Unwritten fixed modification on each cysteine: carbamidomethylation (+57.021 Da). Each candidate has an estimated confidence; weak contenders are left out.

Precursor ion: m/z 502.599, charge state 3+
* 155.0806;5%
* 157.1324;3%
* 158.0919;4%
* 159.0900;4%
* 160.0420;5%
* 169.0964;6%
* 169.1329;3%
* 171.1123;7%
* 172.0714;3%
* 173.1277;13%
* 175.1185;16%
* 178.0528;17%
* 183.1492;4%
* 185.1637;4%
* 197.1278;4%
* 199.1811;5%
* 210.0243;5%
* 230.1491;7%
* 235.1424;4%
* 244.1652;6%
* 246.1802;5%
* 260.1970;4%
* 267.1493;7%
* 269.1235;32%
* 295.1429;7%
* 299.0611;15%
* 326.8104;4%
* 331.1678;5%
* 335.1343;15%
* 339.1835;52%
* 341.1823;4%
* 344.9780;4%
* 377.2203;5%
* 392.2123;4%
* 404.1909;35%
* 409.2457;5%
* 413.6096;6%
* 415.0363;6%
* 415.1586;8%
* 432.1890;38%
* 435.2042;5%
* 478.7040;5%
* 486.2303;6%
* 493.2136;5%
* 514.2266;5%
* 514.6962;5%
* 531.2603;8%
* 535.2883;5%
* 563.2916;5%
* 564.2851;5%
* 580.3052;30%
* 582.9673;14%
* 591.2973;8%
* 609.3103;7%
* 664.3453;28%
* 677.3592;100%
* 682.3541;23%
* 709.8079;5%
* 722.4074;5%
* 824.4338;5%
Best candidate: TKFFGTFPGNYVK (99%)
Modified residues: none; Elemental formula: C74H104N16O18; Monoisotopic mass: 1504.7715 Da; Matched intensity: 57%; Backbone bonds with an ion: 7 of 12; Source protein: Sorbin and SH3 domain-containing protein 2 (Sorbs2, Q3UTJ2); Protein positions: 1166-1178; Species: Mus musculus; Observed mass: 1504.775 Da
Labelled peaks:
155.0806 → int. PG
172.0714 → int. GN
230.1491 → b2
246.1802 → y2
267.1493 → int. FF-CO
269.1235 → int. PGN
295.1429 → int. FF
335.1343 → int. GNY
339.1835 → y6++
377.2203 → b3
392.2123 → y3-NH3
409.2457 → y3
432.1890 → int. PGNY
563.2916 → b5-H2O
564.2851 → b5-NH3
580.3052 → y5
664.3453 → b6-H2O
677.3592 → y6
682.3541 → b6
824.4338 → y7

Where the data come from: organism=Mus musculus. Cleavage enzyme: trypsin. What were the spectra measured on? Q Exactive.